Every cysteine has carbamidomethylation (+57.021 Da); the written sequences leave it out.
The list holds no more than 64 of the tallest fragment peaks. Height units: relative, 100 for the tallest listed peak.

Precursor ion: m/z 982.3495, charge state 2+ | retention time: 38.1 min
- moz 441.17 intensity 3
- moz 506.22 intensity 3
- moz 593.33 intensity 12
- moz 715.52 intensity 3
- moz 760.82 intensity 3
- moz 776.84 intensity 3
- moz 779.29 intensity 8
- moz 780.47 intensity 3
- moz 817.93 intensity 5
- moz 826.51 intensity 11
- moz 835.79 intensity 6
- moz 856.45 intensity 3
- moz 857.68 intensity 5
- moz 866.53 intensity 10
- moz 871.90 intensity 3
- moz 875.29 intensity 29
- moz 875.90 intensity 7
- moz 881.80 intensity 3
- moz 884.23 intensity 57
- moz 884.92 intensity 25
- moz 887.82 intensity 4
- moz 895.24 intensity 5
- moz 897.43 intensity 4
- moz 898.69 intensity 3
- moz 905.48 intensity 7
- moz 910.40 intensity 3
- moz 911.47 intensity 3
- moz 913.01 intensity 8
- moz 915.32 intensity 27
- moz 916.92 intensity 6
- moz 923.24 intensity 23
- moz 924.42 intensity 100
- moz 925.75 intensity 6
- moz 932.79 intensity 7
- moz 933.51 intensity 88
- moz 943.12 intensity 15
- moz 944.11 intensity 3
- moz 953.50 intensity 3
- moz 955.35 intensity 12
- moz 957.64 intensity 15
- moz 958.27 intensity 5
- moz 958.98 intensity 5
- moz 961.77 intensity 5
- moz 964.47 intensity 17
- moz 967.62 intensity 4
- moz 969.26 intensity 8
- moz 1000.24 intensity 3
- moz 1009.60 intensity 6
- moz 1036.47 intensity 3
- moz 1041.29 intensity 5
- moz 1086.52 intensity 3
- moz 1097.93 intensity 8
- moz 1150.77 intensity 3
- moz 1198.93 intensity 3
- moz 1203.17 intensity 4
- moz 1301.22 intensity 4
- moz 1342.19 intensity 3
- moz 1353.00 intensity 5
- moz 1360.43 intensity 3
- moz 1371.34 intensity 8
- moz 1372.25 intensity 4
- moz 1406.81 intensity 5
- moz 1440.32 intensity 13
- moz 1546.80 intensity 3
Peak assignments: 506.22 y4; 593.33 y5; 779.29 y7; 780.47 y7 isotope; 866.53 y8; 905.48 y9-H2O; 923.24 y9; 933.51 prec-H3PO4++; 943.12 b8-H3PO4; 944.11 b8-H3PO4 isotope; 1000.24 b9-H3PO4; 1036.47 y10; 1041.29 b8; 1360.43 b13-H3PO4; 1371.34 b12; 1372.25 b12 isotope; 1440.32 b13-H2O
Sequence: T[Phospho]HS[Phospho]TSSS[Phospho]IGSGESPFSR - 10% or THS[Phospho]TSS[Phospho]S[Phospho]IGSGESPFSR - 10% or T[Phospho]HS[Phospho]TSS[Phospho]SIGSGESPFSR - 5% or T[Phospho]HSTS[Phospho]S[Phospho]SIGSGESPFSR - 5%

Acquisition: The sample analysed here came from Mus musculus. Sample details: run type: fraction series; material: testis; extract: phosphopeptides, SCX-IMAC enrichment; fraction: 2. enzyme=trypsin. The fragmentation method was CID, and the measurements were made on LTQ Orbitrap. Fragment tolerance: 0.5 m/z.